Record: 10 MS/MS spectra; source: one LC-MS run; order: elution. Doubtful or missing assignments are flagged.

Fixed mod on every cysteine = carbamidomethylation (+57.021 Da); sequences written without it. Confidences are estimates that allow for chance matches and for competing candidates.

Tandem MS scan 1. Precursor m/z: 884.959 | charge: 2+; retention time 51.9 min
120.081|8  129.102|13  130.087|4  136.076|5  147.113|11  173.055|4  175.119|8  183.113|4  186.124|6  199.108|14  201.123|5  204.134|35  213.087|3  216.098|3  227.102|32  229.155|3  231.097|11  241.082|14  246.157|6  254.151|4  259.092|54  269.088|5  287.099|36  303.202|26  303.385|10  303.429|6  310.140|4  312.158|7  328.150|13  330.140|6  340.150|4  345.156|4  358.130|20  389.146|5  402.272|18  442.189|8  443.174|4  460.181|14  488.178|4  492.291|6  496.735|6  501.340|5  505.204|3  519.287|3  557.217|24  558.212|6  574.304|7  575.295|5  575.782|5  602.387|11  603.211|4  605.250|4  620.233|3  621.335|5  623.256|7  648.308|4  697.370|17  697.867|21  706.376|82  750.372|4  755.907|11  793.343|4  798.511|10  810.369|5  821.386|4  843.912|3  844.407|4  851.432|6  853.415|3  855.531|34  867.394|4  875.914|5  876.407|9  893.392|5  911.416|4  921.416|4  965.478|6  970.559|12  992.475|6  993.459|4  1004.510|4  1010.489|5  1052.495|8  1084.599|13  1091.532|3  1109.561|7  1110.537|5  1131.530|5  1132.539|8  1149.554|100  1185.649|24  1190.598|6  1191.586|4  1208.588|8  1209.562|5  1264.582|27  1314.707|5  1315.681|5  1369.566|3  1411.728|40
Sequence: EEVPETNDGPVTVVVGK (99%)
PTMs: none
Monoisotopic mass: 1767.8891 Da
Matched intensity: 53%
Peptide ends: one end was not made by the enzyme
Peak annotations: 147.113 = y1 | 204.134 = y2 | 303.202 = y3 | 402.272 = y4 | 501.340 = y5 | 602.387 = y6 | 798.511 = y8 | 855.531 = y9 | 970.559 = y10 | 1084.599 = y11 | 1185.649 = y12 | 706.376 = y14^2+ | 755.907 = y15^2+ | 259.092 = b2 | 129.102 = y1-H2O | 130.087 = y1-NH3 | 186.124 = y2-H2O | 697.370 = y14-H2O^2+ | 697.867 = y14-NH3^2+ | 241.082 = b2-H2O | 340.150 = b3-H2O | 231.097 = a2 | 173.055 = DG internal | 183.113 = VT-H2O internal | 199.108 = PE-CO internal | 201.123 = VT internal | 216.098 = TN internal | 227.102 = PE internal | 254.151 = GPV internal | 287.099 = NDG internal | 310.140 = PET-H2O internal | 328.150 = PET internal | 557.217 = PETND internal

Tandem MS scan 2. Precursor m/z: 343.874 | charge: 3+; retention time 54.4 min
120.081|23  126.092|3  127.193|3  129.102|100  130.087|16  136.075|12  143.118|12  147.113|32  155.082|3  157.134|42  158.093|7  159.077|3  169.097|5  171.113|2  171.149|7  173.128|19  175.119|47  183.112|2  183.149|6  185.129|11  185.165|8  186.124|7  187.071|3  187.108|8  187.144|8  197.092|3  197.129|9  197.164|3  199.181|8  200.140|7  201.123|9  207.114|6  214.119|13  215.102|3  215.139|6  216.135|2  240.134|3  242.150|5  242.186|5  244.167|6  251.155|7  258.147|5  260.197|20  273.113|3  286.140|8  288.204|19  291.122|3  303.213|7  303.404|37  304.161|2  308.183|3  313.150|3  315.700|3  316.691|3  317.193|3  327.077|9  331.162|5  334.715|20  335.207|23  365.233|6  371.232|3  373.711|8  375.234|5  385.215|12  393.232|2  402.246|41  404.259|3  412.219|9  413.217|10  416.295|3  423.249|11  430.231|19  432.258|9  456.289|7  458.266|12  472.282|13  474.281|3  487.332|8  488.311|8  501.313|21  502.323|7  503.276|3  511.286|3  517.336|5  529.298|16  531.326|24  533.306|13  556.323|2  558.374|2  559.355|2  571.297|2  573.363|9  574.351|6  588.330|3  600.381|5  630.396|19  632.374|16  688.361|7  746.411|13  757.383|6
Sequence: IADVVVKER via the M+1 peak (98%)
PTMs: none
Monoisotopic mass: 1027.6026 Da
Matched intensity: 17%
Peak annotations: 175.119 = y1 | 304.161 = y2 | 432.258 = y3 | 531.326 = y4 | 630.396 = y5 | 315.700 = y5^2+ | 365.233 = y6^2+ | 458.266 = y8^2+ | 185.129 = b2 | 158.093 = y1-NH3 | 157.134 = a2
Likely co-fragmented peptide: DSKVVVNLR, 3+, precursor 343.87. Ions: 288.204 = y2 | 331.162 = b3 | 402.246 = y3 | 430.231 = b4 | 501.313 = y4 | 529.298 = b5 | 600.381 = y5

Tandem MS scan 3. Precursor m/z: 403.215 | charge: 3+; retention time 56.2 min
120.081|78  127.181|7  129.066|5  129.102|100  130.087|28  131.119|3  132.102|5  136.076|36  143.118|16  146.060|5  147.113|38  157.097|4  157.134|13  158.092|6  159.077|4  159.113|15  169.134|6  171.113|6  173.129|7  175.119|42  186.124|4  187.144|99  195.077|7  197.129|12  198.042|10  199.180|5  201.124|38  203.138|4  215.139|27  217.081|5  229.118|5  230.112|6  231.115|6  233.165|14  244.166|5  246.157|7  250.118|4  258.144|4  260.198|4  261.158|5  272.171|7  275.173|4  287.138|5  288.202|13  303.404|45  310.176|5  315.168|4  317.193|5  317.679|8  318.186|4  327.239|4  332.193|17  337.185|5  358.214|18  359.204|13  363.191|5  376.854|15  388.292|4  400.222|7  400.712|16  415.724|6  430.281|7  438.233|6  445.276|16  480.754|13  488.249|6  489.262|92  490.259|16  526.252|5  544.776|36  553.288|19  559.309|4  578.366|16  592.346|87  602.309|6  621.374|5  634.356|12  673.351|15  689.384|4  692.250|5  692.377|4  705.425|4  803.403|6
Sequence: TQFDRELAAR via the M+1 peak (99%)
PTMs: none
Monoisotopic mass: 1205.6153 Da
Matched intensity: 26%
Peak annotations: 175.119 = y1 | 246.157 = y2 | 317.193 = y3 | 430.281 = y4 | 559.309 = y5 | 358.214 = y6^2+ | 415.724 = y7^2+ | 489.262 = y8^2+ | 553.288 = y9^2+ | 230.112 = b2 | 158.092 = y1-NH3 | 480.754 = y8-NH3^2+ | 544.776 = y9-NH3^2+ | 120.081 = Imm-F

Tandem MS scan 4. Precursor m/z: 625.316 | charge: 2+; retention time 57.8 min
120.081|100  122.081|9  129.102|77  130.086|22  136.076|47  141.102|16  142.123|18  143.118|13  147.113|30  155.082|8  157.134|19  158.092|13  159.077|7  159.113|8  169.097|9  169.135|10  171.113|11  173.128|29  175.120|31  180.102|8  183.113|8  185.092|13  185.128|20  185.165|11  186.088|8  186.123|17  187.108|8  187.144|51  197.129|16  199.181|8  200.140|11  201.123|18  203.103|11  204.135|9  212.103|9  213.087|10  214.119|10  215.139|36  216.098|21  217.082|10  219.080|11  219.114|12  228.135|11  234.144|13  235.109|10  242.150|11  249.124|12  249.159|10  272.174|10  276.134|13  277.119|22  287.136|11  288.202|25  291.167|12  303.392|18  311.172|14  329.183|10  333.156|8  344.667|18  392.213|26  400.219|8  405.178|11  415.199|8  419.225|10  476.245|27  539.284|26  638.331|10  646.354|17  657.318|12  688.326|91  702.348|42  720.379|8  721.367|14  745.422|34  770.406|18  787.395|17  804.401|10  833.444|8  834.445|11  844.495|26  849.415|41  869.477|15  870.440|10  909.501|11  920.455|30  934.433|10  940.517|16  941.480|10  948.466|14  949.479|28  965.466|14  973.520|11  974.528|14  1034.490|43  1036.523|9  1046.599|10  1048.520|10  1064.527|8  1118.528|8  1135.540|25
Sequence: ITNAFYFTGSK via the M+1 peak (99%)
PTMs: none
Monoisotopic mass: 1247.6186 Da
Matched intensity: 39%
Peak annotations: 147.113 = y1 | 234.144 = y2 | 291.167 = y3 | 392.213 = y4 | 539.284 = y5 | 702.348 = y6 | 849.415 = y7 | 920.455 = y8 | 1034.490 = y9 | 1135.540 = y10 | 215.139 = b2 | 329.183 = b3 | 400.219 = b4 | 129.102 = y1-H2O | 130.086 = y1-NH3 | 1118.528 = y10-NH3 | 197.129 = b2-H2O | 311.172 = b3-H2O | 187.144 = a2 | 287.136 = TNA internal | 333.156 = NAF internal | 120.081 = Imm-F | 136.076 = Imm-Y

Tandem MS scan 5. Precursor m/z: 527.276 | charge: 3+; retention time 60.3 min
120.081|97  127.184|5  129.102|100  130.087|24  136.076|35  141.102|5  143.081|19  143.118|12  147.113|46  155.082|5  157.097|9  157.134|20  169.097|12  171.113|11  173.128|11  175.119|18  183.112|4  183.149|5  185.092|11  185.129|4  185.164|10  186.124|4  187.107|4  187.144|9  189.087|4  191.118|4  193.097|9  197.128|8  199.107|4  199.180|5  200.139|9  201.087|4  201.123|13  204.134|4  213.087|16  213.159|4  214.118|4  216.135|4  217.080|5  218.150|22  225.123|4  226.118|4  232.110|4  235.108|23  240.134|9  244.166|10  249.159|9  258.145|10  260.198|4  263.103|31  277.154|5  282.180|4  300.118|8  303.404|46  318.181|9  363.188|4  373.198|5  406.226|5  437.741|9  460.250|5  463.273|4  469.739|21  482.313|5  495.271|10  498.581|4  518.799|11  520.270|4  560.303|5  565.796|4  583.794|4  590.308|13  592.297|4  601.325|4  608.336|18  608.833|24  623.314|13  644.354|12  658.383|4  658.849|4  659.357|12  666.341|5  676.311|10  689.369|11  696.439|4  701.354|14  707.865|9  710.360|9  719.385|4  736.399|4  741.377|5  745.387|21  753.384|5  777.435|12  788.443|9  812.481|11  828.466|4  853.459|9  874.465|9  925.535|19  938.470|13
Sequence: FDTPDSKVNVLSEK via the M+1 peak (60%) or something else (40%)
Peak annotations: 147.113 = y1 | 363.188 = y3 | 689.369 = y6 | 788.443 = y7 | 608.336 = y11^2+ | 658.849 = y12^2+ | 263.103 = b2 | 129.102 = y1-H2O | 130.087 = y1-NH3 | 258.145 = y2-H2O | 707.865 = y13-NH3^2+ | 235.108 = a2 | 300.118 = PDS internal | 120.081 = Imm-F | 608.833 = y11^2+ iso1

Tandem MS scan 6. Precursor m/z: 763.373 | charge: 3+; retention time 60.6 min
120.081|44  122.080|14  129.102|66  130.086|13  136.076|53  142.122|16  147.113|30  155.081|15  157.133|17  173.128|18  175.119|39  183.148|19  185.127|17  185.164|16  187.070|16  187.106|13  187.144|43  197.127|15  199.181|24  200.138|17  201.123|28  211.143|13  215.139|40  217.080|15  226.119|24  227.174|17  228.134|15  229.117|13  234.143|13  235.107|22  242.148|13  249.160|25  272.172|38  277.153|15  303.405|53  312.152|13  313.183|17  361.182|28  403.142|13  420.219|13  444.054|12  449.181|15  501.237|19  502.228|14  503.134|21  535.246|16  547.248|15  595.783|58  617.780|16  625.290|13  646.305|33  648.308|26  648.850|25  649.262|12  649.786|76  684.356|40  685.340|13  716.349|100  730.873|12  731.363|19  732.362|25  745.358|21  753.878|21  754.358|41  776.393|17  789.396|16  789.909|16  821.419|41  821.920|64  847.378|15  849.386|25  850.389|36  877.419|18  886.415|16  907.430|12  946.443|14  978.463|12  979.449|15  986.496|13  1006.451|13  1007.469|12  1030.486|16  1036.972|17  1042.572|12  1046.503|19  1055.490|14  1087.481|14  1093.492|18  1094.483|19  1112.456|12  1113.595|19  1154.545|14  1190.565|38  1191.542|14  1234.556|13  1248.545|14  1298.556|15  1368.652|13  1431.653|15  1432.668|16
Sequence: ITDGEEPLPQIM(ox)VDGKADGER via the M+2 peak (98%)
PTMs: oxidation on M12
Monoisotopic mass: 2285.0845 Da
Matched intensity: 21%
Protein: asparagine--tRNA ligase (NARS, A0A2B4RK77)
Residues: 51-71
Peak annotations: 175.119 = y1 | 361.182 = y3 | 547.248 = y5 | 732.362 = y7 | 847.378 = y8 | 1093.492 = y10 | 716.349 = y13^2+ | 821.419 = y15^2+ | 215.139 = b2 | 877.419 = y16-NH3^2+ | 197.127 = b2-H2O | 312.152 = b3-H2O | 187.144 = a2 | 821.920 = y15^2+ iso1

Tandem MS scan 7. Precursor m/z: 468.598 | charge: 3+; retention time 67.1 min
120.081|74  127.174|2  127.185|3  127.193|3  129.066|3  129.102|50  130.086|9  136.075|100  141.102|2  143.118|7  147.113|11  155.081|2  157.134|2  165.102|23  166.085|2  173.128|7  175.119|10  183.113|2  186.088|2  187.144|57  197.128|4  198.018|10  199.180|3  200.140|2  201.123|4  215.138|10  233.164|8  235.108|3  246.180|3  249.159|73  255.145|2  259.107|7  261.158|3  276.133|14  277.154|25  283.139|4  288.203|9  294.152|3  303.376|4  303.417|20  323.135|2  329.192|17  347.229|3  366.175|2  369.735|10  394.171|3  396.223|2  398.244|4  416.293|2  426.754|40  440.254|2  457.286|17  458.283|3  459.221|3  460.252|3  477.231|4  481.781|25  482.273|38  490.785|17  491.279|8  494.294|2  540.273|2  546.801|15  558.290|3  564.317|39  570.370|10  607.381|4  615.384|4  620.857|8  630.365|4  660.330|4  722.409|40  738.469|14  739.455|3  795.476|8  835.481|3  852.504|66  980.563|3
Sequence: no reliable match

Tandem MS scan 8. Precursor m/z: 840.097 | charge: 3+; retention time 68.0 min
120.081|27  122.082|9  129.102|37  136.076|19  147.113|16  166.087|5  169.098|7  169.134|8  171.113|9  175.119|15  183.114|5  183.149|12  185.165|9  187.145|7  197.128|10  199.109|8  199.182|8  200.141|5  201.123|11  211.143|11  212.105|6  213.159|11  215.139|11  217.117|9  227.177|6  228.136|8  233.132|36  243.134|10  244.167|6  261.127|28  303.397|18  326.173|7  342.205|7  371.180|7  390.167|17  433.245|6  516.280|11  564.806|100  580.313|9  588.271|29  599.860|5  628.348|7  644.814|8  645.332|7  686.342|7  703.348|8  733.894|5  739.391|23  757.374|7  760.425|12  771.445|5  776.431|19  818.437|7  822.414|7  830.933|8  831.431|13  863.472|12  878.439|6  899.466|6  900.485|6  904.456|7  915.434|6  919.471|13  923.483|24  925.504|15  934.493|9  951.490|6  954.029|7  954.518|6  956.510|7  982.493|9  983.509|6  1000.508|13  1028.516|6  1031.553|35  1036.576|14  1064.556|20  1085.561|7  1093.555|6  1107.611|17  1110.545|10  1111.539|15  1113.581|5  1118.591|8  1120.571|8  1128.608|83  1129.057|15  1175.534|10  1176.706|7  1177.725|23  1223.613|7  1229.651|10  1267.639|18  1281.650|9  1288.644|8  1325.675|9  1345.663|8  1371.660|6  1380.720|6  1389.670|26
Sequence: M(ox)LEGEESRLNITPPASPVFGASAK via the M+1 peak (99%)
PTMs: oxidation on M1
Monoisotopic mass: 2516.2581 Da
Matched intensity: 54%
Protein: Lamin-B1 (LMNB1, A0A2B4T224)
Residues: 381-404
Peak annotations: 147.113 = y1 | 433.245 = y5 | 580.313 = y6 | 776.431 = y8 | 863.472 = y9 | 934.493 = y10 | 1031.553 = y11 | 516.280 = y11^2+ | 1128.608 = y12 | 564.806 = y12^2+ | 1229.651 = y13 | 1064.556 = y21^2+ | 261.127 = b2 | 390.167 = b3 | 1175.534 = b10 | 588.271 = b10^2+ | 644.814 = b11^2+ | 1389.670 = b12 | 129.102 = y1-H2O | 200.141 = y2-H2O | 201.123 = y2-NH3 | 1120.571 = y22-NH3^2+ | 197.128 = b2-CH4SO | 326.173 = b3-CH4SO | 1111.539 = b10-CH4SO | 1325.675 = b12-CH4SO | 1371.660 = b12-H2O | 686.342 = b12-H2O^2+ | 233.132 = a2 | 169.098 = PA internal | 171.113 = TP-CO internal | 187.145 = IT-CO internal | 199.109 = TP internal | 215.139 = IT internal | 228.136 = LN internal | 243.134 = LE internal | 120.081 = Imm-F

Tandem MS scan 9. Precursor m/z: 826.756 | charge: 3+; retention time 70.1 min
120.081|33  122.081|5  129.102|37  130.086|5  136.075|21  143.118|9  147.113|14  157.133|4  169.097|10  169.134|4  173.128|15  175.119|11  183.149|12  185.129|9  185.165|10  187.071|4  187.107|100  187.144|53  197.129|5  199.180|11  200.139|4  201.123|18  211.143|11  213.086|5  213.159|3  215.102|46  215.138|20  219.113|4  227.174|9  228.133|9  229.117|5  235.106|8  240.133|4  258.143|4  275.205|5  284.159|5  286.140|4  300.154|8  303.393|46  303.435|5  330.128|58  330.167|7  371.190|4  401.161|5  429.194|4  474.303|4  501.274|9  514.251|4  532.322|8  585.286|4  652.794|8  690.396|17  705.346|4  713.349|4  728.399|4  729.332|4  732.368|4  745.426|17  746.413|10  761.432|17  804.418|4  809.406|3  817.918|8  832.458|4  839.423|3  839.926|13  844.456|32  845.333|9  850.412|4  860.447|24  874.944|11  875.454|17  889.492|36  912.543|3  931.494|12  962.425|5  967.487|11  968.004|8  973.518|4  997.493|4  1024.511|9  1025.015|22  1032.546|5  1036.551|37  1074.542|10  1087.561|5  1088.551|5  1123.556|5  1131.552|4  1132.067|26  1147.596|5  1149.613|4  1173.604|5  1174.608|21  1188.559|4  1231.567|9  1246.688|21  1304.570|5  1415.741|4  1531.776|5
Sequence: DVDVDALAFDQLSNLN(deam)GDVAQKK via the M+2 peak (70%) or something else (30%)
Peak annotations: 147.113 = y1 | 275.205 = y2 | 474.303 = y4 | 745.426 = y7 | 860.447 = y8 | 973.518 = y9 | 1087.561 = y10 | 1174.608 = y11 | 1415.741 = y13 | 839.423 = y15^2+ | 874.944 = y16^2+ | 931.494 = y17^2+ | 1024.511 = y19^2+ | 1131.552 = y21^2+ | 215.102 = b2 | 330.128 = b3 | 429.194 = b4 | 129.102 = y1-H2O | 130.086 = y1-NH3 | 728.399 = y7-NH3 | 187.107 = a2 | 286.140 = VDA internal | 300.154 = DAL internal | 371.190 = DALA internal | 120.081 = Imm-F | 839.926 = y15^2+ iso1 | 1025.015 = y19^2+ iso1

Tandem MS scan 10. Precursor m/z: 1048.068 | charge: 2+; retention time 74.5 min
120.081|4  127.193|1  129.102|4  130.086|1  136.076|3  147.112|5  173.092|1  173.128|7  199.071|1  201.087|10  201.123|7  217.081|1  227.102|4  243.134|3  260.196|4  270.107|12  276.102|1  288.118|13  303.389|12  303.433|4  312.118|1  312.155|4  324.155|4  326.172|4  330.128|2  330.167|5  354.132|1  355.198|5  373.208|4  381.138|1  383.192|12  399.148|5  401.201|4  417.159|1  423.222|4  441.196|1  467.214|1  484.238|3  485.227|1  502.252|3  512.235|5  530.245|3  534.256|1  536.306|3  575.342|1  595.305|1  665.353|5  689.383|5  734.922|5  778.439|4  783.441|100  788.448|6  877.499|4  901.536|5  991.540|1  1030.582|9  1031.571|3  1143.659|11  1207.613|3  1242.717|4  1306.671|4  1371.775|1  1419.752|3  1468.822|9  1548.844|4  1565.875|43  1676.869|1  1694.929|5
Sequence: AESIEPPEVLEIVNSEVLK (99%)
PTMs: none
Monoisotopic mass: 2094.1096 Da
Matched intensity: 82%
Peptide ends: one end was not made by the enzyme
Peak annotations: 147.112 = y1 | 260.196 = y2 | 575.342 = y5 | 689.383 = y6 | 788.448 = y7 | 901.536 = y8 | 1030.582 = y9 | 1143.659 = y10 | 1242.717 = y11 | 1371.775 = y12 | 1468.822 = y13 | 734.922 = y13^2+ | 1565.875 = y14 | 783.441 = y14^2+ | 1694.929 = y15 | 201.087 = b2 | 288.118 = b3 | 401.201 = b4 | 530.245 = b5 | 129.102 = y1-H2O | 130.086 = y1-NH3 | 1548.844 = y14-NH3 | 270.107 = b3-H2O | 383.192 = b4-H2O | 512.235 = b5-H2O | 173.092 = a2 | 373.208 = a4 | 502.252 = a5 | 173.128 = SI-CO internal | 199.071 = ES-H2O internal | 201.123 = SI internal | 217.081 = ES internal | 227.102 = EP internal | 243.134 = IE internal | 312.155 = ESI-H2O internal | 324.155 = EPP internal | 326.172 = PEV internal | 330.167 = ESI internal | 423.222 = PPEV internal | 536.306 = PPEVL internal | 665.353 = PPEVLE internal

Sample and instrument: Proteolysis was carried out with trypsin. The experiment used HCD for fragmentation.